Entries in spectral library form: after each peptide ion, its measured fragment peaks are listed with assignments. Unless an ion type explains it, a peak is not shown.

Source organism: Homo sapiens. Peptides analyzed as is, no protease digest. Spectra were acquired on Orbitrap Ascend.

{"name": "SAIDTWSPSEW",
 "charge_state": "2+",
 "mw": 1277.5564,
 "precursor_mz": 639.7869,
 "mz_values": [131.081,157.098,159.077,159.092,167.082,185.093,199.072,205.097,217.082,229.118,260.139,270.123,288.134,296.124,314.135,316.130,330.167,334.141,375.166,387.187,401.167,403.162,421.171,470.226,488.235,490.193,500.215,518.225,587.246,605.257,646.317,656.307,674.315,743.338,761.349,791.335,1056.467,1074.482],
 "intensity_values": [159,127,40,214,49,67,42,524,136,60,38,52,66,220,177,335,61,83,39,121,295,85,40,128,150,48,87,999,97,918,52,294,76,165,119,55,165,64],
 "assignment": ["a_2","int(SP-CO)","b_2","imm. W","int(SP-H2O)","int(SP)","int(DT-H2O)","y_1","int(DT)","int(ID)","int(TW-CO)","int(TW-H2O)","int(TW)","int(PSE-H2O)","int(PSE)","y_2-H2O","int(IDT)","y_2","int(TWS)","b_4","int(SPSE)","y_3-H2O","y_3","b_5-H2O","b_5","int(DTWS)","y_4-H2O","y_4","y_5-H2O","y_5","a_6","b_6-H2O","b_6","b_7-H2O","b_7","y_6","b_10-H2O","b_10"]}
Assignment confidence: 99%

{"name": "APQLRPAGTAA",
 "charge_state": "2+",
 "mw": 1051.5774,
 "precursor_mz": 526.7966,
 "mz_values": [141.102,161.092,169.098,226.120,230.114,437.749,487.252,643.353,756.437,884.501,963.535,981.549],
 "intensity_values": [102,65,103,72,149,157,95,185,229,430,357,999],
 "assignment": ["a_2","y_2","b_2","int(PQ)","int(AGT)","b_9-H2O++","y_6","y_7","y_8","y_9","b_10","y_10"]}
Assignment confidence: 99%

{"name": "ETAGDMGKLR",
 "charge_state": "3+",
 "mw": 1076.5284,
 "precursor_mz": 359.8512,
 "mz_values": [158.092,175.119,244.093,271.177,288.203,302.685,416.300,473.320,604.361,719.391,776.410,847.448],
 "intensity_values": [151,953,171,187,750,283,188,776,291,903,999,846],
 "assignment": ["y_1-NH3","y_1","int(AGD)","y_2-NH3","y_2","y_5++","y_3","y_4","y_5","y_6","y_7","y_8"]}
Assignment confidence: 99%